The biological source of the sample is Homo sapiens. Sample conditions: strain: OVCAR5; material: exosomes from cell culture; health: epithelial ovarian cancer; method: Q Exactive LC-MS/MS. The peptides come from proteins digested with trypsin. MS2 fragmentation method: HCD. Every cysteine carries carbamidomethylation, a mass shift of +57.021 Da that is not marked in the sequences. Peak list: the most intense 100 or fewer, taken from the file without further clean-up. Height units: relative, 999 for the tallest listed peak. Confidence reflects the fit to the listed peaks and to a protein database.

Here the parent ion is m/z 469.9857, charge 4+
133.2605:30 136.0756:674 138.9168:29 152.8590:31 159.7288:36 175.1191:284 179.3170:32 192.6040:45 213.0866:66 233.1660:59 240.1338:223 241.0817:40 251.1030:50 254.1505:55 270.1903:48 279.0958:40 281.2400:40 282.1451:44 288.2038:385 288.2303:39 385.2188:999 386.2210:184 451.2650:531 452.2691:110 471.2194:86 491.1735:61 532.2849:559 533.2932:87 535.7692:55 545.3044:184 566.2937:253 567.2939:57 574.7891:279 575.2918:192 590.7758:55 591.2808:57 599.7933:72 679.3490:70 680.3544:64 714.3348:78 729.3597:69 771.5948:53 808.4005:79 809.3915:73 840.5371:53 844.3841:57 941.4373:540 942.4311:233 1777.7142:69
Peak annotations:
m/z 175.1191: y1
m/z 288.2038: y2
m/z 451.2650: y3
m/z 566.2937: y4
m/z 729.3597: y5
m/z 844.3841: y6
m/z 941.4373: y7
m/z 599.7933: y9++
m/z 270.1903: b2
m/z 385.2188: b3
m/z 532.2849: b4
m/z 679.3490: b5
m/z 808.4005: b6
m/z 574.7891: b9++
m/z 590.7758: y9-H2O++
m/z 591.2808: y9-NH3++
m/z 213.0866: int(PD)
m/z 251.1030: int(DY-CO)
m/z 279.0958: int(DY)
m/z 136.0756: imm Y
m/z 386.2210: b3 isotope
m/z 452.2691: y3 isotope
m/z 533.2932: b4 isotope
m/z 567.2939: y4 isotope
m/z 575.2918: b9++ isotope
Candidate: RLDFFEKPDYDYLR
Match confidence: 0.99
Modifications: none
Molecular formula: C88H125N21O25
Mass error: -1.0 ppm
Bonds covered: 12 of 13
Precursor neutral mass: 1875.914 Da
Residues whose order the peaks leave open: R1-L2